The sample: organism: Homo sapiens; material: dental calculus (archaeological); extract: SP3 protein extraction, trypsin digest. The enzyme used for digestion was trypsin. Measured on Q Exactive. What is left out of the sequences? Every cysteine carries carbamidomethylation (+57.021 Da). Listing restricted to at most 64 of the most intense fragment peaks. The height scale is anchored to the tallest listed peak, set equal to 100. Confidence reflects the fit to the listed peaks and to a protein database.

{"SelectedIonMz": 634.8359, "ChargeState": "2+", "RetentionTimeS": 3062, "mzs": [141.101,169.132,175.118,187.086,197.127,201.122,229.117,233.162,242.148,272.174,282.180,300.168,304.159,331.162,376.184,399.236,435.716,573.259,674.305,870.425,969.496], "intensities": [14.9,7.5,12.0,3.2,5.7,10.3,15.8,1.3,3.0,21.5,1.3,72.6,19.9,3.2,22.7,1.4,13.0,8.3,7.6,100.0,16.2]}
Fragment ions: y1 +R = 175.12; y2 +E = 304.16; y5 +PGD = 573.26; y6 +T = 674.31; y8 +PV = 870.43; y8 2+ = 435.72; y9 +V = 969.50; b2 +IW = 300.17; b3 +V = 399.24; a2 = 272.17; internal VP-CO = 169.13; internal VP = 197.13; internal VT = 201.12
Likeliest peptide: IWVPVTPGDER
Confidence: confident, 99%
Neutral mass: 1267.657 Da